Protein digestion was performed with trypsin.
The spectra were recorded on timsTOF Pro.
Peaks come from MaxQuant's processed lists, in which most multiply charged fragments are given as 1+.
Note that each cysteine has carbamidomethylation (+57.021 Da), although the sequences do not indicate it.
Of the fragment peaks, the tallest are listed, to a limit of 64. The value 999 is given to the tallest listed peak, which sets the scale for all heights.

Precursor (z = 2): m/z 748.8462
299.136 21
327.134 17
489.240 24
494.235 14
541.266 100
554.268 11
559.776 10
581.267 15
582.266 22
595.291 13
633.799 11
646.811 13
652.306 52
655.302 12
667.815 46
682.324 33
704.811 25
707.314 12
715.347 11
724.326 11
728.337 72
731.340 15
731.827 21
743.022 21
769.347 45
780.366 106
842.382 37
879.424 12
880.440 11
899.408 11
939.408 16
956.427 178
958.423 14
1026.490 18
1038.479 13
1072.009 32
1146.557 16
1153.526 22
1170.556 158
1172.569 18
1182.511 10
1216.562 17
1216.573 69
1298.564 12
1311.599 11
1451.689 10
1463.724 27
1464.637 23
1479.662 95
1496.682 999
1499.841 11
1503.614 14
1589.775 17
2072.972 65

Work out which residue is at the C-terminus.
Arginine, i.e. R.

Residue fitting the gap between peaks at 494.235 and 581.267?
Observed 87.032, residue mass 87.032, matched to serine (S).

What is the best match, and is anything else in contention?
1) YYK(hib)NNFSDGFR (confidence 90%)

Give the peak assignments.
494.235: y(4)
581.267: y(5)
728.337: y(6)
842.382: y(7)
956.427: y(8)
1170.556: y(9)
327.134: b(2)
541.266: b(3)
655.302: b(4)
769.347: b(5)
939.408: y(8)-17
1153.526: y(9)-17
299.136: a(2)
1496.682: parent

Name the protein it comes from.
Phosphatidylinositol-3-phosphatase SAC1 (Sacm1l, Q9EP69), residues 481 to 491.

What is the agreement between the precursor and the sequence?
Calculated m/z: 748.8439; error: +3.1 ppm.